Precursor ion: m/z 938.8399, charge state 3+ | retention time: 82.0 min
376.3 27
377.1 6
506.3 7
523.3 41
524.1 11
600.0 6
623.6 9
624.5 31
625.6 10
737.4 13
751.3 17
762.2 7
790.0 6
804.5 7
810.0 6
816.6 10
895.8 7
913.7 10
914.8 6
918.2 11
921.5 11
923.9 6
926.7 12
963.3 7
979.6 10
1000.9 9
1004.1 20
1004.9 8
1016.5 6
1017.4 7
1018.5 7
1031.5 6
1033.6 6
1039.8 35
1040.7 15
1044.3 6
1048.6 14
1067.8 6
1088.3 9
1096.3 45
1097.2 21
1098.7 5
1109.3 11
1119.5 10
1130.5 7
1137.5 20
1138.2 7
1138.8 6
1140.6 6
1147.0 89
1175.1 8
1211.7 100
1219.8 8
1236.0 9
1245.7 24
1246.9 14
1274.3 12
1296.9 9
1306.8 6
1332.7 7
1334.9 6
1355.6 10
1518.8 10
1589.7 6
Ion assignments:
376.3	y1
523.3	y2
624.5	y3
737.4	y4
1296.9	y9
1017.4	b8
1245.7	b10
623.6	b10^2+
1332.7	b11
1518.8	b13
816.6	b14^2+
1004.1	b17^2+
1039.8	b18^2+
1096.3	b19^2+
1147.0	b20^2+
506.3	y2-17
625.6	y3 iso1
1246.9	b10 iso1
Proposed peptide: (tmt)-GSLLGC(cam)SIDISSVLDMEAITFK(tmt)
Confidence in the match: 90%
Elemental formula: C118[13C]8H210N26[15N]2O39S2; Intensity explained: 45%; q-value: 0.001; Neutral mass: 2813.498 Da; Order taken from the database: G1-I8, D9-I10, S12-V13, D15-E17

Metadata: The sample derives from Homo sapiens. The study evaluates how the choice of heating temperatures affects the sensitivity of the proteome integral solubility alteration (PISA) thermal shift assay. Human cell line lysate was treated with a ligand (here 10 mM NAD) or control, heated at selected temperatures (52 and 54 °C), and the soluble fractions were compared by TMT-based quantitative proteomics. The sample: material: cell line lysate. Cleavage enzyme: trypsin. Instrument and fragmentation method: Orbitrap Fusion, CID. Low-resolution MS/MS; allow 0.5 m/z on fragment masses.